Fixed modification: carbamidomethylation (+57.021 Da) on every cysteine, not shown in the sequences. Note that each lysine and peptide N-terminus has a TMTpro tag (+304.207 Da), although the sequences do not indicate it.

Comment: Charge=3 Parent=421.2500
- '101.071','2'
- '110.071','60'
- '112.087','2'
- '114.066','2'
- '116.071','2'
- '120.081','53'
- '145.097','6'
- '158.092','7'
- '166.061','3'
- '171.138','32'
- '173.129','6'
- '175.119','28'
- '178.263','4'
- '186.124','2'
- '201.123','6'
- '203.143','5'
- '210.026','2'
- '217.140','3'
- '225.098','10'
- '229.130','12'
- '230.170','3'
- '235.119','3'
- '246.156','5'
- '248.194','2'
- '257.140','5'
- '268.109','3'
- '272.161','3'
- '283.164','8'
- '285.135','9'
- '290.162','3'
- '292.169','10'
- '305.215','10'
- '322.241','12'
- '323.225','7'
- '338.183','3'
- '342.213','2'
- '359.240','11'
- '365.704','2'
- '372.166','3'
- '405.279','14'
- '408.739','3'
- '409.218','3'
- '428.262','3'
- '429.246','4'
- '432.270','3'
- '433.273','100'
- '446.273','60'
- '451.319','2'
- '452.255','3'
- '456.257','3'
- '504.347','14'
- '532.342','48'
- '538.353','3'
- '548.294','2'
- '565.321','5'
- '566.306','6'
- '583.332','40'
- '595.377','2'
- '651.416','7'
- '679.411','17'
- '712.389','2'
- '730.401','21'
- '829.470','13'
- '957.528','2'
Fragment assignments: 101.071 imm Q; 110.071 imm H; 112.087 imm R-NH3; 120.081 imm F; 158.092 y_1-NH3; 173.129 int. SL-CO; 175.119 y_1; 201.123 int. SL; 225.098 int. HS; 229.130 y_2-NH3; 246.156 y_2; 257.140 int. FH-CO; 272.161 int. SLA; 283.164 y_5-H2O²⁺; 285.135 int. FH; 292.169 y_5²⁺; 305.215 cleaved tag; 338.183 int. HSL; 342.213 y_3-NH3; 359.240 y_3; 365.704 y_6²⁺; 372.166 int. FHS; 405.279 a_1; 408.739 b_4²⁺; 409.218 int. HSLA; 428.262 y_4-H2O; 429.246 y_4-NH3; 433.273 b_1; 446.273 y_4; 452.255 b_5²⁺; 504.347 a_2; 532.342 b_2; 565.321 y_5-H2O; 566.306 y_5-NH3; 583.332 y_5; 651.416 a_3; 679.411 b_3; 712.389 y_6-H2O; 730.401 y_6; 829.470 y_7
Candidates, best first:
  QVFHSLAR - 99%
Mods: only the fixed ones | Molecular formula: C51[13C]7H93N15[15N]2O14 | Mass error: +1.4 ppm | Matched intensity: 85% | Cleavages seen: 7 of 7 | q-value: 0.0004 | Species: Mus musculus | Measured neutral mass: 1260.728 Da | Residues the ladder does not order: none

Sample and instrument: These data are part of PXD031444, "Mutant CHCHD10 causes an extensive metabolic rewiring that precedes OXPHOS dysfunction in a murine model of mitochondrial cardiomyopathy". The sample analysed here came from Mus musculus. Sample details: material: heart. Proteolytic enzyme: trypsin. These are HCD spectra acquired on Orbitrap Fusion Lumos.